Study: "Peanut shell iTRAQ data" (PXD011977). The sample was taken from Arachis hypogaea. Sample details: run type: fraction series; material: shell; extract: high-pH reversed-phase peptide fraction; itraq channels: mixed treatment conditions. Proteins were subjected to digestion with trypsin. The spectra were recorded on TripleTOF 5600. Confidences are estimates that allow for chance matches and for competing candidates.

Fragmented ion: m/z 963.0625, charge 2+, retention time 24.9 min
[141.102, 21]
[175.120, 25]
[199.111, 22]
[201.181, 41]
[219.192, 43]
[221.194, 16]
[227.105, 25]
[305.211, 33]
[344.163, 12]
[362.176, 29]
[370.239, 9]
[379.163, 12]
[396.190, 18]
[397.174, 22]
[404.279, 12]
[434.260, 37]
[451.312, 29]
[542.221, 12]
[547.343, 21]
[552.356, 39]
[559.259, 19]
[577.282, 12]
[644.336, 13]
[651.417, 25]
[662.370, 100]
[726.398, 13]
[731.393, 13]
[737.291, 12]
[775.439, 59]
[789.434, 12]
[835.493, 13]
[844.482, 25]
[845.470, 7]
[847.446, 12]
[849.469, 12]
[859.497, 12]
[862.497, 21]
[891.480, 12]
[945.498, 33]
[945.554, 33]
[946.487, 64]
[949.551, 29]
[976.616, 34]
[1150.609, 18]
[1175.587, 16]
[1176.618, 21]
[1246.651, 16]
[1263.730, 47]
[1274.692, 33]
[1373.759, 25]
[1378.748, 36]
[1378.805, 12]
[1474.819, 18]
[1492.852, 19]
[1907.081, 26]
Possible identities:
1. (+304.21)-ELDLSSPEVVTK(+304.21) (very high)
PTMs: an iTRAQ 8-plex tag on the N-terminus and an iTRAQ 8-plex tag on K12 | Chemical formula: C71[13C]14H145N19[15N]2O28 | Calculated monoisotopic mass: 1924.0978 Da | Order not fixed by the main ion series: P7-E8
Peaks accounted for:
434.260	b1
451.312	y1
547.343	b2
552.356	y2
662.370	b3
775.439	b4
844.482	b5-H2O
862.497	b5
976.616	y6
1175.587	b8
1263.730	y9
1274.692	b9
1373.759	b10
1378.748	y10
1474.819	b11